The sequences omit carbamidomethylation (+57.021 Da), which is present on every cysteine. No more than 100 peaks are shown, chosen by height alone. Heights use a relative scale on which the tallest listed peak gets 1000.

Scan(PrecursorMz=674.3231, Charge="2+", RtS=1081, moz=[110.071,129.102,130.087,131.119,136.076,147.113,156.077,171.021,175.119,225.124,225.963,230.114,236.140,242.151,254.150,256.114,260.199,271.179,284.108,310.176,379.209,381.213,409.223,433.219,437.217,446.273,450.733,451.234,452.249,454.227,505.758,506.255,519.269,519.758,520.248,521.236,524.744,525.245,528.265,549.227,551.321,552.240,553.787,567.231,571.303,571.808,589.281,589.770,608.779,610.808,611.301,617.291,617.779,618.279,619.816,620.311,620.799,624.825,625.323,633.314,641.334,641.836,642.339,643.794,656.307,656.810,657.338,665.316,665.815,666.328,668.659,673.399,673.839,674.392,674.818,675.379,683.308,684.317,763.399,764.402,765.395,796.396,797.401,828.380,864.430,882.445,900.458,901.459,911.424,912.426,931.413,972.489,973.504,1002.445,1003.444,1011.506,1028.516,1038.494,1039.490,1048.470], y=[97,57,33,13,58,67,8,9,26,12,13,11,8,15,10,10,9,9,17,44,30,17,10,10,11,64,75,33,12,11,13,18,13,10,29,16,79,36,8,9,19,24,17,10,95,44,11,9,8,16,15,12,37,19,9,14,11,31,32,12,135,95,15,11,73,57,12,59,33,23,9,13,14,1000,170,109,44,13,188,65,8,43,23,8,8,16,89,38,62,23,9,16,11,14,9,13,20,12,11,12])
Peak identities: immonium H = 110.071, immonium Y = 136.076, y1 = 175.119, a4 = 409.223, y4 = 433.219, b4 = 437.217, y5 = 520.248, y9 2+ = 524.744, y9 2+ 13C = 525.245, b5 = 552.240, y11-H2O 2+ = 608.779, y11 2+ = 617.779, y11 2+ 13C = 618.279, b6 = 665.316, y6 = 683.308, y6 13C = 684.317, y7 = 796.396, y7 13C = 797.401, b7 = 828.380, y8 = 911.424, y8 13C = 912.426, y9 = 1048.470
Call: LGEHDLYSNSGR 0.90
Elemental formula: C56H86N18O21
Calculated monoisotopic mass: 1346.6215 Da
Precursor mass error: +7.5 ppm
Explained intensity: 18%
Bonds covered: 8 of 11
Precursor neutral mass: 1346.632 Da
Specificity: one end was not made by the enzyme

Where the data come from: This sample is of Scophthalmus maximus origin. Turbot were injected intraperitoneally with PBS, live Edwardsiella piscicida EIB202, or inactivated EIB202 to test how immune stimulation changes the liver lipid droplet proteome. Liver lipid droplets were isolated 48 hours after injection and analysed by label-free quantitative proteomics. The sample: material: liver lipid droplets; time: 48 hours post-injection; treatment: PBS injection (control). Protein cleavage by trypsin. Note that the data were acquired on Q Exactive HF with HCD fragmentation.